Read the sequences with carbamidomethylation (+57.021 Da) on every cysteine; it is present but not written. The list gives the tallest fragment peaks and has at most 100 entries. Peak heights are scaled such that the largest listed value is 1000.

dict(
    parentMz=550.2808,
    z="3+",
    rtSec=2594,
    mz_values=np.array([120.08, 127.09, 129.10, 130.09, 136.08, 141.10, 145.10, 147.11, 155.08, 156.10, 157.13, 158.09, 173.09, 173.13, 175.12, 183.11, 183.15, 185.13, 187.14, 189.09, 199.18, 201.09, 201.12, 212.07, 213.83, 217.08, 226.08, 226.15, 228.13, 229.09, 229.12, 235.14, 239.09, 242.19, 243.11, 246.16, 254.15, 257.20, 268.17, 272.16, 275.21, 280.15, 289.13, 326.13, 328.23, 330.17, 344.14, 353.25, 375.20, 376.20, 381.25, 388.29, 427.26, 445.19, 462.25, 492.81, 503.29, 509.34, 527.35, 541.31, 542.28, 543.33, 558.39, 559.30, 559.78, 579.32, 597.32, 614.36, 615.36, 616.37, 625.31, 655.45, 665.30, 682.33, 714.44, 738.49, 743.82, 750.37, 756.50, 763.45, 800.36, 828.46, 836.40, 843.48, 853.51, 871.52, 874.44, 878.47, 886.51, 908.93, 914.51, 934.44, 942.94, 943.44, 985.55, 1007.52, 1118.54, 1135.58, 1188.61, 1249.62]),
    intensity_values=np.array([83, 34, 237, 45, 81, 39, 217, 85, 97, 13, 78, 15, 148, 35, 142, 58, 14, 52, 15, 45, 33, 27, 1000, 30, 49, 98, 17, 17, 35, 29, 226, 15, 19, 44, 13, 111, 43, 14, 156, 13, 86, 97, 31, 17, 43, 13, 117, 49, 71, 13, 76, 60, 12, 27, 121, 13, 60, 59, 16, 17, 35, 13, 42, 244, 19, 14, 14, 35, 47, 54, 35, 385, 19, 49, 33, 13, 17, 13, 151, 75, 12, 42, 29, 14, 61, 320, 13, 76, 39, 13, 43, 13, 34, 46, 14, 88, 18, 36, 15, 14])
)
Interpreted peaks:
- 120.08: imm(F)
- 145.10: a2
- 155.08: b2-H2O
- 158.09: y1-NH3
- 173.09: b2
- 175.12: y1
- 246.16: y2
- 268.17: b3-H2O
- 375.20: y3
- 503.29: y4
- 559.78: y9-NH3++
- 616.37: y5
- 625.31: y10++
- 682.33: y11++
- 763.45: y6
- 878.47: y7
- 1007.52: y8
- 1118.54: y9-NH3
- 1135.58: y9
- 1249.62: y10
Shortlist:
- TAINNQEDFLKEAR, 99%
PTMs: none
Elemental formula: C70H113N21O25
Calculated monoisotopic mass: 1647.8216 Da
Precursor mass error: -0.7 ppm
Share of listed intensity explained: 23%
Bonds covered: 12 of 13
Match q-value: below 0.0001
Another precursor seems to contribute: DLDTPGLLKK [z=2] - y1 147.11, b2 229.12, y2 275.21, b3 344.14, y3 388.29, y5 558.39, y6 655.45, y7 756.50, y8 871.52

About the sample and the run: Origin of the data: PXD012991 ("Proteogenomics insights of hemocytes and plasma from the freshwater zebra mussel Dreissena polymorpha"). Origin (species): Dreissena polymorpha. The proteins had been digested by trypsin. MS instrument: Q Exactive.